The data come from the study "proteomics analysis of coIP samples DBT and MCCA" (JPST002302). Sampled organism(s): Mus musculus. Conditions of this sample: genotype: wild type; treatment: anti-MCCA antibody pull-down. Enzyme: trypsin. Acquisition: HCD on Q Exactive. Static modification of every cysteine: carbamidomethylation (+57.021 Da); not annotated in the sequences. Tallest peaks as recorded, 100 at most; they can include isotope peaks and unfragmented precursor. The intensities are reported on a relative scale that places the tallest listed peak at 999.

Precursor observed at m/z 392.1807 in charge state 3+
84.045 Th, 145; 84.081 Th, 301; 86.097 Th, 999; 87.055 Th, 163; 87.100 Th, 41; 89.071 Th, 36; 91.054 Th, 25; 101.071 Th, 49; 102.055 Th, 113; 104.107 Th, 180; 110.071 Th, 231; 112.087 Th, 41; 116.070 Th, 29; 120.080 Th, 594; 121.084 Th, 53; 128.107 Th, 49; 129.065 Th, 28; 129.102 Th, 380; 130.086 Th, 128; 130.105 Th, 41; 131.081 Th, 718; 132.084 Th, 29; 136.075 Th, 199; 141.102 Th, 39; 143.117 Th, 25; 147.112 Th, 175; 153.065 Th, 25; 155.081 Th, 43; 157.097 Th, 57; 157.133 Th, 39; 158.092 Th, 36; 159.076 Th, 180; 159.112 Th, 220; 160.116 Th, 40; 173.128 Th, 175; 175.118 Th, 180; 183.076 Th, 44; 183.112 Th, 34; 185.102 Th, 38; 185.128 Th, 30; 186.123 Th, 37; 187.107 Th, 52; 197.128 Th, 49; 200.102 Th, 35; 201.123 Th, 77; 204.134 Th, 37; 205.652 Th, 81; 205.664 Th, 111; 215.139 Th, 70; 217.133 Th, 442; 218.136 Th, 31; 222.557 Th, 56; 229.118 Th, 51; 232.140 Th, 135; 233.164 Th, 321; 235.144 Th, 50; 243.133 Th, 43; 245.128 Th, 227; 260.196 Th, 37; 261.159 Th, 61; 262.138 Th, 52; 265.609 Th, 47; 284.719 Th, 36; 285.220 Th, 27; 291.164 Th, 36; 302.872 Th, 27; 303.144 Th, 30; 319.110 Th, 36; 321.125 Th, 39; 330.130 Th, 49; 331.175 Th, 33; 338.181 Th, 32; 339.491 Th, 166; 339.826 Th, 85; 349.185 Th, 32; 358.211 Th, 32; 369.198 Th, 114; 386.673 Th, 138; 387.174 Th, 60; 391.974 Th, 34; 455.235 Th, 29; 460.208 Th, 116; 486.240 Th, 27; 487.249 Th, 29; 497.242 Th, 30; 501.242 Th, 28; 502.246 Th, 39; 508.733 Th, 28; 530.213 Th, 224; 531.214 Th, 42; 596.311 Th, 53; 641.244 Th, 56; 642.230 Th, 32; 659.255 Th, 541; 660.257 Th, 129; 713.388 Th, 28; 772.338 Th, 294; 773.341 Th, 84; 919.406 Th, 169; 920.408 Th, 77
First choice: not identified
Measured neutral mass: 1173.520 Da